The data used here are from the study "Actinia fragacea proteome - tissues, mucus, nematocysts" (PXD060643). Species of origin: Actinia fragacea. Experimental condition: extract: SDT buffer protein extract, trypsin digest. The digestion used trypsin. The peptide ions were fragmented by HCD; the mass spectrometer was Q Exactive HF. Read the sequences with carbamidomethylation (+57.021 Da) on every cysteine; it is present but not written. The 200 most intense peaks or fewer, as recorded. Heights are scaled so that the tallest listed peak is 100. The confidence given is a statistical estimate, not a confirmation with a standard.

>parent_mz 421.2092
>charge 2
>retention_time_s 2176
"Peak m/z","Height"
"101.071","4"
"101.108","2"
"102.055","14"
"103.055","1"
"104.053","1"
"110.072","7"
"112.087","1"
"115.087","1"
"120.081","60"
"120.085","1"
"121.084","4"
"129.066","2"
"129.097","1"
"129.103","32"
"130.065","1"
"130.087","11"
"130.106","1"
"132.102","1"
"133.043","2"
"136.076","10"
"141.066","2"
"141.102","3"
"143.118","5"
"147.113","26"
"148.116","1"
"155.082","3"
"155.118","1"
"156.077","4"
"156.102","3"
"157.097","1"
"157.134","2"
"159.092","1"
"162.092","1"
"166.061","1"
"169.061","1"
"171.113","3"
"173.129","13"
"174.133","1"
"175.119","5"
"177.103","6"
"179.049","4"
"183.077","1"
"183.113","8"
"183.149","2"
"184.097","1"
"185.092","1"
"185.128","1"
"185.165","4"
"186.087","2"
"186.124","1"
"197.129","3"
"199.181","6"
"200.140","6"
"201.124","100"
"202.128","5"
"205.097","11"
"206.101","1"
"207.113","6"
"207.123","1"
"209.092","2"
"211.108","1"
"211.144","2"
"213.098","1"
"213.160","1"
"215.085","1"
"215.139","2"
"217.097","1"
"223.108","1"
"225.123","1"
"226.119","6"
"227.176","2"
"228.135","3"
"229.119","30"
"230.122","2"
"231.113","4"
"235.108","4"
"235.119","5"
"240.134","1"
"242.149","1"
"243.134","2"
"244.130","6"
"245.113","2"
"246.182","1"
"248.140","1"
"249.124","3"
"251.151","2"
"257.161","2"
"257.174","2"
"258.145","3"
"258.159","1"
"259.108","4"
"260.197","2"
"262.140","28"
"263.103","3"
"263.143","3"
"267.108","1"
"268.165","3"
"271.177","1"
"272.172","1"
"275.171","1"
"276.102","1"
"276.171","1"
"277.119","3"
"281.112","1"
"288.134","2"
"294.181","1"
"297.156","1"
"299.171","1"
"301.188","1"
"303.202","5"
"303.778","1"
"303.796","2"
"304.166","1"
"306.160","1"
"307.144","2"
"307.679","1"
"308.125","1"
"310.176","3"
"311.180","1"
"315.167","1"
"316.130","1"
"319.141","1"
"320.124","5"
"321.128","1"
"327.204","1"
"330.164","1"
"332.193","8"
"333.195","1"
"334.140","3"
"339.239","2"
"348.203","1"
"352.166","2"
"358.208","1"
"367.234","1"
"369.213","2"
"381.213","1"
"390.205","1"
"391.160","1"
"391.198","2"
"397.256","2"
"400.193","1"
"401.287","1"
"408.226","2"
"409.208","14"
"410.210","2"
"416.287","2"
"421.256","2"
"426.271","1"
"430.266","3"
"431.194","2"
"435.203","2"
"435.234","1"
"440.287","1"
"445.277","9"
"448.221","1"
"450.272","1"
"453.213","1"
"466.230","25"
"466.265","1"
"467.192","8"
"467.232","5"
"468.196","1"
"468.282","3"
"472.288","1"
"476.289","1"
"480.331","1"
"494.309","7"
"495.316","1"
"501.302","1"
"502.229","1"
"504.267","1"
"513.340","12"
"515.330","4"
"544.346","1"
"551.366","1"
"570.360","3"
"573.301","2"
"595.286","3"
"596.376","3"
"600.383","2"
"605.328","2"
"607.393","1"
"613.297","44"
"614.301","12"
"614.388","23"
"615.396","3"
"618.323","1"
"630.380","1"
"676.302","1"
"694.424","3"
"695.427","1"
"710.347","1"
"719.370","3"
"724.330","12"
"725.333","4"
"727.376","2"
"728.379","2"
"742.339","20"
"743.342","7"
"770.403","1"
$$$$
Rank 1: VEFGFDK
Estimated confidence: firm
Next best: none
Mods: none
Calculated monoisotopic mass: 840.4018 Da
Precursor error: +2.5 ppm
Source protein: Collagen alpha-1(XII) chain-like isoform X1 (LOC116294037, A0A6P8HM18)
Residues the ladder does not order: none
Ion assignments: 147.113 [y(1)] | 262.140 [y(2)] | 409.208 [y(3)] | 466.230 [y(4)] | 613.297 [y(5)] | 742.339 [y(6)] | 229.119 [b(2)] | 129.103 [y(1)-H2O] | 130.087 [y(1)-NH3] | 244.130 [y(2)-H2O] | 245.113 [y(2)-NH3] | 391.198 [y(3)-H2O] | 448.221 [y(4)-H2O] | 595.286 [y(5)-H2O] | 724.330 [y(6)-H2O] | 211.108 [b(2)-H2O] | 201.124 [a(2)] | 177.103 [int FG-CO] | 205.097 [int FG] | 235.108 [int FD-CO] | 249.124 [int EF-CO] | 259.108 [int EF-H2O] | 263.103 [int FD] | 277.119 [int EF] | 316.130 [int EFG-H2O] | 320.124 [int GFD] | 334.140 [int EFG] | 352.166 [int FGF] | 467.192 [int FGFD] | 101.108 [imm(K)] | 102.055 [imm(E)] | 120.081 [imm(F)] | 121.084 [imm(F) isotope] | 130.106 [y(1)-H2O isotope] | 148.116 [y(1) isotope] | 202.128 [a(2) isotope] | 206.101 [int FG isotope] | 230.122 [b(2) isotope] | 263.143 [y(2) isotope] | 321.128 [int GFD isotope] | 410.210 [y(3) isotope] | 467.232 [y(4) isotope] | 468.196 [int FGFD isotope] | 614.301 [y(5) isotope] | 725.333 [y(6)-H2O isotope] | 743.342 [y(6) isotope]